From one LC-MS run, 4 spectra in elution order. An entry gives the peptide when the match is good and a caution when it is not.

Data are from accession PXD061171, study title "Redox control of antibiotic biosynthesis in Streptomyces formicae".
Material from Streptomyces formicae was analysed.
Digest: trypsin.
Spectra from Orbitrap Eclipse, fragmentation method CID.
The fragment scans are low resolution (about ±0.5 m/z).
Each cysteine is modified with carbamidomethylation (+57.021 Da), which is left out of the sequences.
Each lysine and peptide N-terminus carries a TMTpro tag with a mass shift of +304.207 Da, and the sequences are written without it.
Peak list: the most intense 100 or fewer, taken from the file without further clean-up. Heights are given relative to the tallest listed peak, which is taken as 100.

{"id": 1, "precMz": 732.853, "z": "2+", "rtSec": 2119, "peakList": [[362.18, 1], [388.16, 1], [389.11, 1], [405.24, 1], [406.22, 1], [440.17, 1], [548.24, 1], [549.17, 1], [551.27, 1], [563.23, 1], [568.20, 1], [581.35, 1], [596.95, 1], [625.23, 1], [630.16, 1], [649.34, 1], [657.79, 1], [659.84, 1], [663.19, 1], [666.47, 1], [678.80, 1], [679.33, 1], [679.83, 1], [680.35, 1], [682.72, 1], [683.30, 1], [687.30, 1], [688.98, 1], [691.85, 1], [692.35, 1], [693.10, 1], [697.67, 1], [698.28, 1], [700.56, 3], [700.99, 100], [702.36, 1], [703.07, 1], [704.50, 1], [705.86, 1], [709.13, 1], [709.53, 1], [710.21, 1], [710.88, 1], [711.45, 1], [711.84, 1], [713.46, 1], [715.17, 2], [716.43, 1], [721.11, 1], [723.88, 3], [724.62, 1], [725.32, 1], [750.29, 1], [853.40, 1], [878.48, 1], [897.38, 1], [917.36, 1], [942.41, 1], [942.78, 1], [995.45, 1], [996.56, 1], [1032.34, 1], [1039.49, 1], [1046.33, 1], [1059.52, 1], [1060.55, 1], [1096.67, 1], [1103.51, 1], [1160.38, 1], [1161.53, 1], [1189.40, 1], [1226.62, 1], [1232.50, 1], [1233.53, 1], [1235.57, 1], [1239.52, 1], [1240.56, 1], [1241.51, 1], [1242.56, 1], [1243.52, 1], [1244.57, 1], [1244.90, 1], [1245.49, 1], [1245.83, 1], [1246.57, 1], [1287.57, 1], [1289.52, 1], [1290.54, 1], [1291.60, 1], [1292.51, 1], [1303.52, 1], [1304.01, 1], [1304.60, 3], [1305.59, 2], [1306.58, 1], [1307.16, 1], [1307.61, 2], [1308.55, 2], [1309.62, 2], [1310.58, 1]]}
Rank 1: GGETTM[Oxidation]YTER - toss-up
Assigned peaks: parent-H2O^2 723.88

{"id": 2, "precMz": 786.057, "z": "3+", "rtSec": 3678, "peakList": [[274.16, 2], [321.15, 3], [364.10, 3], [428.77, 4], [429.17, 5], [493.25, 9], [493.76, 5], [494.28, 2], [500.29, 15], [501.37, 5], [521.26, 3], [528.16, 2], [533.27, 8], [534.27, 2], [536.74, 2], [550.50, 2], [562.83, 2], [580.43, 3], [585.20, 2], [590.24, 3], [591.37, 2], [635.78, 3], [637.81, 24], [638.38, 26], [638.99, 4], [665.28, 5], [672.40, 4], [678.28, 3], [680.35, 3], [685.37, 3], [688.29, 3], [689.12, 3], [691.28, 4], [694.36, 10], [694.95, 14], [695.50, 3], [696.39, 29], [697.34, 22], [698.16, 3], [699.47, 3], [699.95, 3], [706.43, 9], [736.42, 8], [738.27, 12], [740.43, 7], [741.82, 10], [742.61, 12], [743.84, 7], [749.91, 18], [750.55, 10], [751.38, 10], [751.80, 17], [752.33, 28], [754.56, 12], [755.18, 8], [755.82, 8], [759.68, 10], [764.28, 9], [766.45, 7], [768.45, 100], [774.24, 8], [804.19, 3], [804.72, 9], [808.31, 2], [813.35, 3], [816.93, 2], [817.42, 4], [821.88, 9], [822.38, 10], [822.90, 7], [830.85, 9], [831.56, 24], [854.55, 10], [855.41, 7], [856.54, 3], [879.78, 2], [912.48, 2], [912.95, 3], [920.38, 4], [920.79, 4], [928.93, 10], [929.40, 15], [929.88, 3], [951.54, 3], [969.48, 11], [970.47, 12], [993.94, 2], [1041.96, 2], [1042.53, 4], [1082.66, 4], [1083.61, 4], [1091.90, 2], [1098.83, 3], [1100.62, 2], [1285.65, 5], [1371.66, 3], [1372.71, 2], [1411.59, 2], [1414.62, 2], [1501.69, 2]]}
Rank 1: LDGHEESSDIDGTPVPEVR - near certain
Modifications: only the fixed ones
Monoisotopic mass: 2355.1515 Da
Residues the ladder does not order: L1-D2, G3-E5, S7-D9, G12-T13, P14-V15, P16-E17, V18-R19
Assigned peaks: y2 274.16, y4 500.29, y6 696.39, y8 854.55, y9 969.48, y13 1371.66, y17^2 912.48, b2 533.27, b5^2 428.77, b6^2 493.25, b9^2 637.81, b10^2 694.36, b11^2 752.33, b13^2 830.85, b15^2 929.40, y14-H2O^2 741.82, b13-H2O^2 821.88, y4+i 501.37, b2+i 534.27, y13+i 1372.71

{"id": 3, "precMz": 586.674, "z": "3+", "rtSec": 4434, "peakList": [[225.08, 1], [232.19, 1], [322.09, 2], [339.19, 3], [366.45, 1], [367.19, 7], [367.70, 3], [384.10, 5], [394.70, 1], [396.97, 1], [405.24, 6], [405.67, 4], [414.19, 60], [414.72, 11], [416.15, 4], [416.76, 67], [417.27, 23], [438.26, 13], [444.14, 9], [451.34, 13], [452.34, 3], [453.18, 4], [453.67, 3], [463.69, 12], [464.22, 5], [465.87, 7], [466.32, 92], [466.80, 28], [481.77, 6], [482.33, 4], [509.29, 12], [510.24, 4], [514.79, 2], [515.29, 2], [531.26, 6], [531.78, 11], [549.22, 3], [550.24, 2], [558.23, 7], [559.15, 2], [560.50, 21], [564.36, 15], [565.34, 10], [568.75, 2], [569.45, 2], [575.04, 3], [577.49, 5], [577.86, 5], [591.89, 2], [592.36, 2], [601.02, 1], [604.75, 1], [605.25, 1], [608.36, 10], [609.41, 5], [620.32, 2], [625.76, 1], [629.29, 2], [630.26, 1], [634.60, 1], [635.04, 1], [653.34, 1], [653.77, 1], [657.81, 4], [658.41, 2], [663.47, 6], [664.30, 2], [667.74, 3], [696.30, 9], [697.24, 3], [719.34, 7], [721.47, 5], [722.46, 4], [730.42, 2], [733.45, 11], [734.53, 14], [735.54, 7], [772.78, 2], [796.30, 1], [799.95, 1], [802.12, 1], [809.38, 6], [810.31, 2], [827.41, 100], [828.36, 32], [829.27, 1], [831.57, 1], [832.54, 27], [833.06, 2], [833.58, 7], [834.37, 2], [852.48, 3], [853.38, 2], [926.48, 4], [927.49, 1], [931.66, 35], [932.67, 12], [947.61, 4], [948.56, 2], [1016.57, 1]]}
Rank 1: TTLLVVPTANPDGR - near certain
Modifications: only the fixed ones
Monoisotopic mass: 1757.0008 Da
Residues the ladder does not order: T1-L4, T8-A9, P11-R14
Assigned peaks: y4 444.14, y5 558.23, y7 730.42, y8 827.41, y8^2 414.19, y9 926.48, y9^2 463.69, b4 733.45, b5 832.54, b5^2 416.76, b6 931.66, b6^2 466.32, b7^2 514.79, y8-H2O 809.38, y5+i 559.15, y8-H2O+i 810.31, y8+i 828.36, y9+i 927.49, b6+i 932.67

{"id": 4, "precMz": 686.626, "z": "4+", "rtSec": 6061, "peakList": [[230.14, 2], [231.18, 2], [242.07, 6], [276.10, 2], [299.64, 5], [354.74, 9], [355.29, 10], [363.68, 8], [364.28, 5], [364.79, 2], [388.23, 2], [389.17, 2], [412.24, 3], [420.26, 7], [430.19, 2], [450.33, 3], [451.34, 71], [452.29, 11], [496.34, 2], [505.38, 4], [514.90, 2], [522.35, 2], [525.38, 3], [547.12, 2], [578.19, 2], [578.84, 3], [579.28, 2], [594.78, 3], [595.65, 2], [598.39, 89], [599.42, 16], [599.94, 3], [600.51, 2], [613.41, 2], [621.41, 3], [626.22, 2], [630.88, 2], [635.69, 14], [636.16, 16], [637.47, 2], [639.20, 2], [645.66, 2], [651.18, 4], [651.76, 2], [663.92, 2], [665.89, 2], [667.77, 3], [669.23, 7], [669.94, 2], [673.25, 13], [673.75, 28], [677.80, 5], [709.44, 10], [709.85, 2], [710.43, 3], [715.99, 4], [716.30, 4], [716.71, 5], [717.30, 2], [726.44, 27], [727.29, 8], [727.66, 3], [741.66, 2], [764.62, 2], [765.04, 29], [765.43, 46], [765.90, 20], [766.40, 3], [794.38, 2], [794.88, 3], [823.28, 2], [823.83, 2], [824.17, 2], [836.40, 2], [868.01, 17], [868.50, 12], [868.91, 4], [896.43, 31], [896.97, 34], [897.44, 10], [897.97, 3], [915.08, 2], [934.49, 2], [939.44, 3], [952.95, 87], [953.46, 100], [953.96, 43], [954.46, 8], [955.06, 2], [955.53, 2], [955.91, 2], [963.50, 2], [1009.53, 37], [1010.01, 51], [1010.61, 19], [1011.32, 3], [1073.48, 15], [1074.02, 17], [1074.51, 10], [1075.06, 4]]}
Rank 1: GISDSLDETDHLFGLIQFK - near certain
Modifications: only the fixed ones
Monoisotopic mass: 2742.4725 Da
Residues the ladder does not order: G1-H11, F13-G14
Assigned peaks: y1 451.34, y2 598.39, y3 726.44, y3^2 363.68, y8^2 635.69, b12^2 794.38, b14^2 896.43, b15^2 953.46, b16^2 1010.01, b17^2 1074.02, y3-NH3 709.44, y1+i 452.29, y2+i 599.42, y3+i 727.29